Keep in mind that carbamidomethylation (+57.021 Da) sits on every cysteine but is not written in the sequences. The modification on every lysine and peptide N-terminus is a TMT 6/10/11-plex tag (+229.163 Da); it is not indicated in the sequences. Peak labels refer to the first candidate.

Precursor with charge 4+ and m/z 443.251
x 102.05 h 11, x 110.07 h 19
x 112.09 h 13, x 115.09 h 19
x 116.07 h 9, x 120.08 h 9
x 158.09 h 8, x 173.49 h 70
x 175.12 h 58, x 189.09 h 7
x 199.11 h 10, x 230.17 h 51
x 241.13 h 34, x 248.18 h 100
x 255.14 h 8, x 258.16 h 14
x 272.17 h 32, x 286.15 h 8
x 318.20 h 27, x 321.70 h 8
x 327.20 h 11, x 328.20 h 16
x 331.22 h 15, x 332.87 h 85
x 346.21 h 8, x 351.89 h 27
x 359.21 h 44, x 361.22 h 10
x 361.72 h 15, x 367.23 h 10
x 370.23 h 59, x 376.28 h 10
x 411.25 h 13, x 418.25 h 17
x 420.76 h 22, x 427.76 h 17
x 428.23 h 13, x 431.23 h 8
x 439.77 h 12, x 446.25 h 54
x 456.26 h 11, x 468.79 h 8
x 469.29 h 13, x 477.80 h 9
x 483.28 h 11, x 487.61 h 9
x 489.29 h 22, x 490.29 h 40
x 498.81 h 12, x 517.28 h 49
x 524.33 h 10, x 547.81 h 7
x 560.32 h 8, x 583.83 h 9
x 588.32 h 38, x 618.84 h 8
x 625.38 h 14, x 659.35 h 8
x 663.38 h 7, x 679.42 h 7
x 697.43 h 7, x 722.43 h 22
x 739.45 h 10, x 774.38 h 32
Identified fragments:
y1 +R	175.12
y2 +P	272.17
y5++ +TIR	321.70
y6 +P	739.45
y6++	370.23
y8++ +TR	498.81
y8+++	332.87
b1 +E	359.21
b2 +S	446.25
b3 +A	517.28
b4 +A	588.32
b5 +A	659.35
b6 +D	774.38
y1-NH3	158.09
y2-NH3	255.14
y3-NH3	411.25
y4-NH3	524.33
y5-NH3	625.38
y6-NH3	722.43
y6-H2O++	361.22
y6-NH3++	361.72
y7-NH3++	439.77
y8-NH3++	490.29
y9-NH3++	547.81
y11-NH3++	618.84
b2-H2O	428.23
a1	331.22
a2	418.25
a3	489.29
a4	560.32
internal PT	199.11
internal TR	258.16
internal TRPT	456.26
immonium E	102.05
immonium R-NH3	112.09
tag ion	230.17
Suggested sequence: ESAAADTRPTIRPR
Assignment confidence: 99%
Alternatives: none close
PTMs: only the fixed ones
Theoretical neutral mass: 1768.9747 Da
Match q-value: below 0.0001
Residues the ladder does not order: T7-R8, T10-R12

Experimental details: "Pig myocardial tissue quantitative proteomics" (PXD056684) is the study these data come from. The sample derives from Sus scrofa domesticus. Sample details: strain: Large White; material: myocardial tissue. The sample was digested using trypsin. Acquired on Orbitrap Fusion with HCD.